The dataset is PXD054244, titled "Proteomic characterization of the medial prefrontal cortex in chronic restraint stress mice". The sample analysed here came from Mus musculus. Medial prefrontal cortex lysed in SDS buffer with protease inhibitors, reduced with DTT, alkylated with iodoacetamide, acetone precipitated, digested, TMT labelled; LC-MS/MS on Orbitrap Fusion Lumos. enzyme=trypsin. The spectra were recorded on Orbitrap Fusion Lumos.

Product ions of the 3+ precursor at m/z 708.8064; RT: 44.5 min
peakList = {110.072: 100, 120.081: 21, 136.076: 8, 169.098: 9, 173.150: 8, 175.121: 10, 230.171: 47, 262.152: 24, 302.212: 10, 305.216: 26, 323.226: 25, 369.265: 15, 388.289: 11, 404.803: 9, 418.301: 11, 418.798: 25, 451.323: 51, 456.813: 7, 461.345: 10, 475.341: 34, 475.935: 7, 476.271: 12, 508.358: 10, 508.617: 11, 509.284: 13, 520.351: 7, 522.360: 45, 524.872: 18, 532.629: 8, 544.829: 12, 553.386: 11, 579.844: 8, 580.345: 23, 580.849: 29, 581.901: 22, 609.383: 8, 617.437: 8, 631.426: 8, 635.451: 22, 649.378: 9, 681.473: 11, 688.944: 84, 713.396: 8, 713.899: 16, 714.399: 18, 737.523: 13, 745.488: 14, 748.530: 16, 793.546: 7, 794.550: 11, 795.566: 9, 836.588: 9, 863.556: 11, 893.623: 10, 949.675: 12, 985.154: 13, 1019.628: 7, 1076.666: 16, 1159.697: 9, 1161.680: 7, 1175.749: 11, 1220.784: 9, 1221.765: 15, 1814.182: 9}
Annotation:
m/z 305.22: cleaved tag
m/z 369.27: b(1) 2+
m/z 418.80: b(2) 2+
m/z 451.32: y(1)
m/z 475.34: b(3) 2+
m/z 522.36: y(2)
m/z 524.87: b(4) 2+
m/z 553.39: b(5) 2+
m/z 581.90: b(6) 2+
m/z 617.44: y(3)-H2O
m/z 631.43: b(7) 2+
m/z 635.45: y(3)
m/z 688.94: b(8) 2+
m/z 737.52: b(1)
m/z 745.49: b(9) 2+
m/z 748.53: y(4)
m/z 836.59: b(2)
m/z 863.56: y(5)
m/z 949.68: b(3)
m/z 1076.67: y(8)
m/z 1175.75: y(9)
Best candidate: (tmtpro)-K(tmtpro)VIVGGVDLLAK(tmtpro) - 99%
Formula: C80[13C]21H177N17[15N]6O24
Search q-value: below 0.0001
From protein: Kinesin-like protein KIF3A (Kif3a, P28741)
Order not fixed by the main ion series: none